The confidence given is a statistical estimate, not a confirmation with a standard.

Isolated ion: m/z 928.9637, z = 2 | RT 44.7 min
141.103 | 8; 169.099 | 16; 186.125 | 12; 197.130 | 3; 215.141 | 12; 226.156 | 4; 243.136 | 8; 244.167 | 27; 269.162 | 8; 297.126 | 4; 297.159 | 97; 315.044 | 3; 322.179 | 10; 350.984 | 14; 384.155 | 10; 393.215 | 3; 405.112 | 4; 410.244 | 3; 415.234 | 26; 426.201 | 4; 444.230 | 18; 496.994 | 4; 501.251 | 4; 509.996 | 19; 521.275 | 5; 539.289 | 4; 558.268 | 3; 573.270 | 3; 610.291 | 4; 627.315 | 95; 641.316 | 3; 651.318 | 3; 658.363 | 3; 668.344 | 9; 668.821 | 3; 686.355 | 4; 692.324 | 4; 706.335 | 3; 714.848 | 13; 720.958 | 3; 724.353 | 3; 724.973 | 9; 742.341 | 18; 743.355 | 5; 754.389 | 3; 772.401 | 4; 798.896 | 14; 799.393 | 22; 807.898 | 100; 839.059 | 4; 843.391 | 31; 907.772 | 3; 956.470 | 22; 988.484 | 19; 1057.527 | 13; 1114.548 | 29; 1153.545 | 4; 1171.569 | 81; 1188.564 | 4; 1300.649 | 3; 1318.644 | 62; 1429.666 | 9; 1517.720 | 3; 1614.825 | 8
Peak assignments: 244.17 [y2+]; 415.23 [y4+]; 627.32 [y6+]; 742.34 [y7+]; 843.39 [y8+]; 956.47 [y9+]; 1057.53 [y10+]; 1114.55 [y11+]; 1171.57 [y12+]; 1318.64 [y13+]; 807.90 [y16++]; 243.14 [b2+]; 539.29 [b5+]; 686.36 [b6+]; 226.16 [y2-H2O+]; 610.29 [y6-NH3+]; 1429.67 [y14-NH3+]; 714.85 [y14-H2O++]; 798.90 [y16-H2O++]; 322.18 [b3-H2O+]; 393.22 [b4-H2O+]; 521.28 [b5-H2O+]; 668.34 [b6-H2O+]; 215.14 [a2+]; 658.36 [a6+]; 141.10 [int PA-CO]; 169.10 [int PA]; 297.16 [int PAQ]; 384.16 [int PDGN]; 410.24 [int LPAQ]; 444.23 [int PAQF]; 501.25 [int PAQFG]; 558.27 [int PAQFGG]; 799.39 [y16-H2O++ 13C]
Likeliest peptide: ELPAQFGGTLTDPDGNPK
Posterior probability: 99%
Modified residues: none; Observed mass: 1855.913 Da

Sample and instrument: The material is from Homo sapiens. Fragmentation | HCD.